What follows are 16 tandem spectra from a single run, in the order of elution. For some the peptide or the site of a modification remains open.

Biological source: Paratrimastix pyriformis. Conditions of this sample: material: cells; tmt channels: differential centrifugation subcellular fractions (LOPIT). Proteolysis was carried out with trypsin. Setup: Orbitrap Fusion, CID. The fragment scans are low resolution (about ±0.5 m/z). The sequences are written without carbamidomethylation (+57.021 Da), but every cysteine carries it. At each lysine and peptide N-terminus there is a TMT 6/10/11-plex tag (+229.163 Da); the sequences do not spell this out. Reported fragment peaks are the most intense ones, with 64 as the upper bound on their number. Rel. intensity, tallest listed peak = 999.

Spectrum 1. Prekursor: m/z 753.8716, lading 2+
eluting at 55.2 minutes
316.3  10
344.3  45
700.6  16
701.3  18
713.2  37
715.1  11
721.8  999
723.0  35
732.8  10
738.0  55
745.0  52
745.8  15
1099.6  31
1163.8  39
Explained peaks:
b(1) 344.3
a(1) 316.3
prec-H2O 2+ 745.0
Ranked matches: {"NPM[Oxidation]NVSGLCNR": "low"}

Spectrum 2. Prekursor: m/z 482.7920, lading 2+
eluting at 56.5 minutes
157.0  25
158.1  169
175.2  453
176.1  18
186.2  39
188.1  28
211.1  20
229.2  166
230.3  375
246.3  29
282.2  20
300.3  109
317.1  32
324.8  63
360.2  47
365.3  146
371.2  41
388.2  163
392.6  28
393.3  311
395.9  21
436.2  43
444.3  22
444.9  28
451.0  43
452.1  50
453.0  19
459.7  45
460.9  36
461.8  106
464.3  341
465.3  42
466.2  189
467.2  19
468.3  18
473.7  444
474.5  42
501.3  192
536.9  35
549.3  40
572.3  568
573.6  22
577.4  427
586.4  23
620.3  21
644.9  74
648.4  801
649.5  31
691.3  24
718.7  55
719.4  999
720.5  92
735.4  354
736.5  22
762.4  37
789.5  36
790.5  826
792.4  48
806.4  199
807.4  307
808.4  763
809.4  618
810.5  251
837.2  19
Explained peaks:
y(1) 175.2
y(2) 246.3
y(3) 317.1
y(4) 388.2
y(5) 501.3
y(6) 572.3
b(1) 393.3
b(2) 464.3
b(3) 577.4
b(4) 648.4
b(5) 719.4
b(6) 790.5
y(1)-NH3 158.1
y(2)-NH3 229.2
y(3)-NH3 300.3
y(4)-NH3 371.2
a(1) 365.3
a(2) 436.2
a(3) 549.3
prec-H2O 2+ 473.7
b(2) iso1 465.3
b(4) iso1 649.5
b(5) iso1 720.5
Ranked matches: {"YAIAAAR": "high"}
Precursor mass error: -1.0 ppm | Taxon: Paratrimastix pyriformis

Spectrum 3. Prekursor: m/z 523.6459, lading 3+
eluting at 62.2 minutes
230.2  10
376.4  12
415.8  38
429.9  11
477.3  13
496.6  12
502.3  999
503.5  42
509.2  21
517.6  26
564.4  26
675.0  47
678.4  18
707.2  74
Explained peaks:
y(2) 477.3
prec-H2O 3+ 517.6
Ranked matches: {"RVPLYM[Oxidation]STK": "fairly high"}
Precursor mass error: -0.2 ppm | Taxon: Paratrimastix pyriformis

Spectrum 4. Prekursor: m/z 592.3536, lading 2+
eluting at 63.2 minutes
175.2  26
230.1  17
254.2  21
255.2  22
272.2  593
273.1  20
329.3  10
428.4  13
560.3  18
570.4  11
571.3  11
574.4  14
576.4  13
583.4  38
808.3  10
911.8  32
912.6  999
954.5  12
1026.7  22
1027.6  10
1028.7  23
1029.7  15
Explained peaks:
y(1) 175.2
y(2) 272.2
b(1) 329.3
b(2) 428.4
b(7) 912.6
y(2)-H2O 254.2
y(2)-NH3 255.2
prec-H2O 2+ 583.4
Ranked matches: {"VVVQAADPR": "medium"}

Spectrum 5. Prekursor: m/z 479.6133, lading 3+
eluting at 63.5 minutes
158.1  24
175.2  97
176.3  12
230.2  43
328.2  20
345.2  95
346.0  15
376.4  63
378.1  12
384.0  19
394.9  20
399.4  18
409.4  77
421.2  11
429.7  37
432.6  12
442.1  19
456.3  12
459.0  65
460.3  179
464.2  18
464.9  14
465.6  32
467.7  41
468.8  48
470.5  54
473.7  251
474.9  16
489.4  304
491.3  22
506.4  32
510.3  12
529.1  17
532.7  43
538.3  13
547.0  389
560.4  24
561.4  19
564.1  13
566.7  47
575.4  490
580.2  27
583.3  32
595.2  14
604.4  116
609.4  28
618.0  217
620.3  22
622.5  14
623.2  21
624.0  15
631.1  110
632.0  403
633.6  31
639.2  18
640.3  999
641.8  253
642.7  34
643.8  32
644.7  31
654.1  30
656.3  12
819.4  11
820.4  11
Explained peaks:
y(1) 175.2
y(5) 620.3
y(6) 2+ 489.4
b(2) 460.3
b(3) 2+ 409.4
b(6) 2+ 575.4
b(7) 2+ 632.0
y(3)-NH3 328.2
y(3) or b(1) 345.2
y(7) 2+ or b(5) 2+ 547.0
Ranked matches: {"DDKFQGIR": "fairly high"}
Precursor mass error: -0.6 ppm | Taxon: Paratrimastix pyriformis

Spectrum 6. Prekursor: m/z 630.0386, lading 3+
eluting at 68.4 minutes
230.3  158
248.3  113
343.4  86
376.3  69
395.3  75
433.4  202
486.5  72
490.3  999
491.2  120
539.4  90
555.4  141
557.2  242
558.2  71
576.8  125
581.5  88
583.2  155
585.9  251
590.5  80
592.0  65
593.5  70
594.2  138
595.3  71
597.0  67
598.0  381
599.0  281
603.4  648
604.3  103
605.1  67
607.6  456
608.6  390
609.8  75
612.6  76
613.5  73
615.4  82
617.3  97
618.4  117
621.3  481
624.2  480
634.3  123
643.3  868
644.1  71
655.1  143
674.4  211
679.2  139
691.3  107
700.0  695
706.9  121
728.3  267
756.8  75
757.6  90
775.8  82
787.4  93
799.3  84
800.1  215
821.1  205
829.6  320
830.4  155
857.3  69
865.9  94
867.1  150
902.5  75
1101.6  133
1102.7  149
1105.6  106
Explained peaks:
y(1) 376.3
y(2) 433.4
y(3) 490.3
y(4) 603.4
y(5) 674.4
b(4) 2+ 343.4
b(8) 2+ 557.2
b(9) 2+ 607.6
b(10) 2+ 643.3
b(11) 2+ 700.0
b(12) 2+ 728.3
b(13) 2+ 756.8
y(10)-H2O 2+ 593.5
b(3)-NH3 539.4
b(10)-H2O 2+ 634.3
prec-H2O 3+ 624.2
y(3) iso1 491.2
y(4) iso1 604.3
Ranked matches: {"RVAESLNNTAIGGK": "fairly high"}
Precursor mass error: -0.2 ppm | Taxon: Paratrimastix pyriformis

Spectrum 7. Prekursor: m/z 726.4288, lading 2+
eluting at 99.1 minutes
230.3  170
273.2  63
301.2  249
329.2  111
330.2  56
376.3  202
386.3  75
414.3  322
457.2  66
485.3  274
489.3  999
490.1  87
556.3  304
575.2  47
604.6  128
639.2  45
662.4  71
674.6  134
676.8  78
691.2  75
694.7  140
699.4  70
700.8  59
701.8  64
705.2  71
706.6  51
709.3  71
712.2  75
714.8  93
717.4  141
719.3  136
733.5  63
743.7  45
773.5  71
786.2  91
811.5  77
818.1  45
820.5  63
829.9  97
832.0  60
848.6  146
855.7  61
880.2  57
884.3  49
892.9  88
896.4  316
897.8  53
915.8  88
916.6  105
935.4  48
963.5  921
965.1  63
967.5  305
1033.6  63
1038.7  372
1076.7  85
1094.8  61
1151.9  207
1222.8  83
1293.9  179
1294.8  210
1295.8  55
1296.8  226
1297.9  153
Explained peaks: none made
Ranked matches: unassigned

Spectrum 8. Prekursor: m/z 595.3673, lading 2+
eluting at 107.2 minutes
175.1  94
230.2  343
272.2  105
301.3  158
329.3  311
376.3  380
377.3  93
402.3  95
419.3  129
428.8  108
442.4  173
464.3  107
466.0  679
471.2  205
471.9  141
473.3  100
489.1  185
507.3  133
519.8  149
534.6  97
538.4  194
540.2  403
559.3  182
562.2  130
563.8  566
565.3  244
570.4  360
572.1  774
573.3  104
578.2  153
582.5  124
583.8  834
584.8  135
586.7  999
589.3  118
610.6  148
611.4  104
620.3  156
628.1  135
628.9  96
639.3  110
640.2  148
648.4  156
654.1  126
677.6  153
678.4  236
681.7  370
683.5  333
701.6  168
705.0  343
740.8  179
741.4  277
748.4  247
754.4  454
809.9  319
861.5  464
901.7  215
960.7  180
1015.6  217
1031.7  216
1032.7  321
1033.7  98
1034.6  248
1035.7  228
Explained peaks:
y(1) 175.1
y(4) 507.3
y(5) 620.3
y(6) 748.4
y(7) 861.5
b(1) 329.3
b(2) 442.4
b(3) 570.4
b(4) 683.5
b(5) 754.4
b(6) 901.7
b(7) 1015.6
y(2)-NH3 272.2
a(1) 301.3
prec-H2O 2+ 586.7
Ranked matches: {"VLQLAFNR": "high"}
Precursor mass error: +1.6 ppm | Taxon: Paratrimastix pyriformis

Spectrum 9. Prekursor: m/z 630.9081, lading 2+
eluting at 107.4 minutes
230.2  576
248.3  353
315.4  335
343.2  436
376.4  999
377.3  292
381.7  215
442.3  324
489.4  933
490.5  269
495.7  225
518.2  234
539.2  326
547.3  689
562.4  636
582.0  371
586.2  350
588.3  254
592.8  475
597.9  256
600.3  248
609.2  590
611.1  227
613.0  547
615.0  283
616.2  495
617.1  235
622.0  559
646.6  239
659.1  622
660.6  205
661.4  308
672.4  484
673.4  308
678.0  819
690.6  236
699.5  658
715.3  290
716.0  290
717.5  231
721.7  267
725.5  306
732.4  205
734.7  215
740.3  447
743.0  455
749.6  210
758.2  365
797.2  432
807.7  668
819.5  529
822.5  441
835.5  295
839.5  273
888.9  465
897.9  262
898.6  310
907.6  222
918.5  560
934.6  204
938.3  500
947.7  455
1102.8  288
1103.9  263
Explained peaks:
y(1) 376.4
y(2) 562.4
y(3) 661.4
y(4) 732.4
y(5) 819.5
y(6) 918.5
b(1) 343.2
b(2) 442.3
b(4) 600.3
b(5) 699.5
a(1) 315.4
prec-H2O 2+ 622.0
y(1) iso1 377.3
Ranked matches: {"LVSAVWK": "fairly high"}
Precursor mass error: +0.7 ppm | Taxon: Paratrimastix pyriformis

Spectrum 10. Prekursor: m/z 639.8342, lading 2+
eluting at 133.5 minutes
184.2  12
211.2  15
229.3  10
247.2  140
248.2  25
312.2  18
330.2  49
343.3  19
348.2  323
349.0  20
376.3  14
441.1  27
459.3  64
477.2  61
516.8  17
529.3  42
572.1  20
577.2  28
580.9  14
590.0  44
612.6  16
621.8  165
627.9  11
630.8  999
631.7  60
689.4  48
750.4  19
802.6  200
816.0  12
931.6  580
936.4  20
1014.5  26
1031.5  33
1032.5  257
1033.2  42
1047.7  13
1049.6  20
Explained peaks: none made
Ranked matches: no confident match

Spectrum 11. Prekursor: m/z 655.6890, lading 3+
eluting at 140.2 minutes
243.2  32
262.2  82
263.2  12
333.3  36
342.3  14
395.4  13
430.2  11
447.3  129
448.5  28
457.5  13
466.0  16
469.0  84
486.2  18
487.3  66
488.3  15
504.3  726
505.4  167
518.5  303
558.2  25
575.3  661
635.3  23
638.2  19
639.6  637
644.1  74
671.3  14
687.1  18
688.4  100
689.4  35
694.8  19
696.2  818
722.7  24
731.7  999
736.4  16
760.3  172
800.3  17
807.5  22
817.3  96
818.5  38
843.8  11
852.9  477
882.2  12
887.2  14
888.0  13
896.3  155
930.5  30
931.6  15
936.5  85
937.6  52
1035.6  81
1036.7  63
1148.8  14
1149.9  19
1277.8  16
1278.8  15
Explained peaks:
y(2) 262.2
y(3) 333.3
y(8) 936.5
y(8) 2+ 469.0
y(9) 1035.6
y(9) 2+ 518.5
b(3) 487.3
b(7) 930.5
b(12) 2+ 760.3
b(13) 2+ 817.3
b(14) 2+ 852.9
b(15) 2+ 896.3
b(5) or y(13)-NH3 2+ 731.7
b(3) iso1 488.3
b(7) iso1 931.6
y(8) iso1 937.6
y(9) iso1 1036.7
Ranked matches: {"SGIFPQAVSCSRLASR": "fairly high"}
Precursor mass error: -0.7 ppm | Taxon: Paratrimastix pyriformis

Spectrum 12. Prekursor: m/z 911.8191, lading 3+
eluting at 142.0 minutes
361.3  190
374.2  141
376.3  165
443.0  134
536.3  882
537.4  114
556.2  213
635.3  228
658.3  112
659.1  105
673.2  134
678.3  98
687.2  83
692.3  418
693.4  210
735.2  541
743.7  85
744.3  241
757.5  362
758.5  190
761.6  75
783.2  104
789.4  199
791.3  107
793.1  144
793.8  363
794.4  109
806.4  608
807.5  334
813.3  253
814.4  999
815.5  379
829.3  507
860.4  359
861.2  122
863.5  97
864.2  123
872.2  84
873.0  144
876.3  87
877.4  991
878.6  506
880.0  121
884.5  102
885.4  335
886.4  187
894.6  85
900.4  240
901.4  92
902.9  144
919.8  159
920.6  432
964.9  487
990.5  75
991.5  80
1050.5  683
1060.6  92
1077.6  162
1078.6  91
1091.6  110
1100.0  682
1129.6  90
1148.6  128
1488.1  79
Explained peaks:
y(1) 376.3
y(2) 536.3
y(3) 635.3
y(4) 692.3
y(5) 806.4
y(6) 877.4
y(7) 990.5
y(8) 1077.6
y(9) 1148.6
b(1) 361.3
b(4) 658.3
b(5) 757.5
b(6) 814.4
b(11) 2+ 687.2
b(12) 2+ 744.3
b(13) 2+ 793.8
b(14) 2+ 829.3
b(17) 2+ 964.9
b(19) 2+ 1050.5
b(20) 2+ 1100.0
y(6)-NH3 860.4
y(8)-NH3 1060.6
b(11)-H2O 2+ 678.3
b(15)-H2O 2+ 863.5
y(5)-NH3 or y(13) 2+ 789.4
a(9) or y(20)-H2O 2+ 1129.6
y(2) iso1 537.4
y(4) iso1 693.4
b(5) iso1 758.5
y(5) iso1 807.5
b(6) iso1 815.5
y(6) iso1 878.6
y(8) iso1 1078.6
Ranked matches: {"MPEAVGVPM[Oxidation]ESIVASIANGVCK": "high"}
Precursor mass error: +1.4 ppm | Taxon: Paratrimastix pyriformis

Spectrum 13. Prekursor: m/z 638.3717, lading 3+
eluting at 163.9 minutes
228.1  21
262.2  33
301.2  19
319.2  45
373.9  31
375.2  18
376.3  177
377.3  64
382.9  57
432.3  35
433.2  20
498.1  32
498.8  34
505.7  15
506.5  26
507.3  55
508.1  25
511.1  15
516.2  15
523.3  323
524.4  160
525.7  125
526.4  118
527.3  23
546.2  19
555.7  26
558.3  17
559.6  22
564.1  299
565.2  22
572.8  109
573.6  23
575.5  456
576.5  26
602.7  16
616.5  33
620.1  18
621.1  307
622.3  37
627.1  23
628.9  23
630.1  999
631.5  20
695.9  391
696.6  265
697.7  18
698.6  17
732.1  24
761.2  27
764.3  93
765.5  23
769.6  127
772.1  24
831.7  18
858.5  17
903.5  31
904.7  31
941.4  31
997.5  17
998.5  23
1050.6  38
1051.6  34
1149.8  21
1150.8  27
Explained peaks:
y(1) 376.3
y(2) 523.3
y(2) 2+ 262.2
y(4) 764.3
y(4) 2+ 382.9
y(5) 2+ 432.3
y(8) 2+ 628.9
b(6) 903.5
b(7) 1050.6
b(7) 2+ 525.7
b(8) 2+ 575.5
b(10) 2+ 695.9
b(11) 2+ 769.6
y(1) iso1 377.3
y(4) iso1 765.5
Ranked matches: {"ITNVDMFVQLFK": "fairly high"}
Precursor mass error: +1.8 ppm | Taxon: Paratrimastix pyriformis

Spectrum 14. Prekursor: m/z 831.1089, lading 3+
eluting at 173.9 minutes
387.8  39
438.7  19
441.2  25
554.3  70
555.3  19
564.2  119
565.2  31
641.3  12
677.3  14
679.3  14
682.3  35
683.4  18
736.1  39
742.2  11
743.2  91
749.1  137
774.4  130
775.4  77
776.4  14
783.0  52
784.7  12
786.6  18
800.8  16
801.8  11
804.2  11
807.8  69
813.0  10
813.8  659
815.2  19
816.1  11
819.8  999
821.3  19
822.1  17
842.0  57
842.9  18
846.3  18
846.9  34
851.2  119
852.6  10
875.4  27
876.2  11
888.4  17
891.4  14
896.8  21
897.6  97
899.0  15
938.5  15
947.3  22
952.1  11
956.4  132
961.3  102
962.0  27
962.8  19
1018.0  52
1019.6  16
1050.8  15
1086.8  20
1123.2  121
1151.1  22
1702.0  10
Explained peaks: none made
Ranked matches: no reliable match

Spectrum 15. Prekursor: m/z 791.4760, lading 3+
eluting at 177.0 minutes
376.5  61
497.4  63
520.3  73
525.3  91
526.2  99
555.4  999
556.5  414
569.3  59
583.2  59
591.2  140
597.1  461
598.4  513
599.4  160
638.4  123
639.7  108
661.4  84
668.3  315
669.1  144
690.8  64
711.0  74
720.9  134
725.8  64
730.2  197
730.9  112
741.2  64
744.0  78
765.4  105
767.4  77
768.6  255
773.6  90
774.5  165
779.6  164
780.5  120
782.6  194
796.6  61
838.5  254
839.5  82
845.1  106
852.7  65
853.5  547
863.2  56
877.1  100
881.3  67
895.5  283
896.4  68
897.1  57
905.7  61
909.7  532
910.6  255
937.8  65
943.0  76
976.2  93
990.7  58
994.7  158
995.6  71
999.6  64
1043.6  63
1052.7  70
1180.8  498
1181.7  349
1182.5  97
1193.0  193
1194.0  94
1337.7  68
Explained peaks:
y(5) 555.4
y(6) 668.3
y(8) 838.5
y(9) 895.5
y(12) 1193.0
y(12) 2+ 597.1
y(13) 2+ 661.4
b(4) 598.4
b(8) 994.7
b(10) 1180.8
b(11) 2+ 639.7
b(15) 2+ 796.6
b(17) 2+ 909.7
y(10)-H2O 990.7
y(5) iso1 556.5
b(4) iso1 599.4
y(6) iso1 669.1
y(9) iso1 896.4
b(8) iso1 995.6
b(10) iso1 1181.7
y(12) iso1 1194.0
Ranked matches: {"ALAIPADLGEPSLGGLLPGLLR": "fairly high"}
Precursor mass error: +0.8 ppm | Taxon: Paratrimastix pyriformis

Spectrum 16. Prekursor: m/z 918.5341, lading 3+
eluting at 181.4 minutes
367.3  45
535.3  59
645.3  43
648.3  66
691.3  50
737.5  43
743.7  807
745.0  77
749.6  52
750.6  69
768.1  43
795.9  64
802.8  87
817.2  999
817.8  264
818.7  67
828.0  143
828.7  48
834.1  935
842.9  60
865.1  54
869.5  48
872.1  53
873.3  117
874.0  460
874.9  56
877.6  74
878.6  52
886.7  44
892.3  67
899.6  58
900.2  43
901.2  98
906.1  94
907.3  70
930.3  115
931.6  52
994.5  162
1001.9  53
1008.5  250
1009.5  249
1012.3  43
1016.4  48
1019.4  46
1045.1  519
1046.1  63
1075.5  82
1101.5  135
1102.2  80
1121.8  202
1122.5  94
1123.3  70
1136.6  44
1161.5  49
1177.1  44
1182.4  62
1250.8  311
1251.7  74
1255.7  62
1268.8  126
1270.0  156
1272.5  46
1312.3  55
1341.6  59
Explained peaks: none made
Ranked matches: none found